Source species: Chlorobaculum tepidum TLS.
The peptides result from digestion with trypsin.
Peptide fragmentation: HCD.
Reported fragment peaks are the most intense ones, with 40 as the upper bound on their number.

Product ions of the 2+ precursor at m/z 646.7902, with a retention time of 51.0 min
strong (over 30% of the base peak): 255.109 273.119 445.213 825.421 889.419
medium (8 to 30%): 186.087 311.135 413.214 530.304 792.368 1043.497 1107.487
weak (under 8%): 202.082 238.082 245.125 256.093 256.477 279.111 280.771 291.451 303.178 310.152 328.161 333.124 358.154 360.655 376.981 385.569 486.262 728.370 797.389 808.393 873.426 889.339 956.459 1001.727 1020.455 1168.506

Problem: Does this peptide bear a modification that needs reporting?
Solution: Affirmative: oxidation on M6.

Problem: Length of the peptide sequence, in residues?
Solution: Length: 11 residues.

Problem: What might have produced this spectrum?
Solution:
1. ANSMPM(ox)DNIQR (confidence 99%)

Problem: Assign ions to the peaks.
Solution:
186.09  b2
202.08  internal NS
245.13  a3
255.11  b3-H2O
256.09  b3-NH3
273.12  b3
303.18  y2
333.12  internal NSM
413.21  y7-CH4SO++
445.21  y7++
530.30  y4
728.37  y6-CH4SO
792.37  y6
825.42  y7-CH4SO
889.42  y7
956.46  y8-CH4SO
1020.46  y8
1043.50  y9-CH4SO
1107.49  y9

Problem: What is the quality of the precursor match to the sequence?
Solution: The calculated value is m/z 646.7897, and the resulting error is +0.7 ppm.

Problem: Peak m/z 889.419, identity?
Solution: The ion y7 accounts for m/z 889.419: the last 7 residues (PMDNIQR), charge 1+.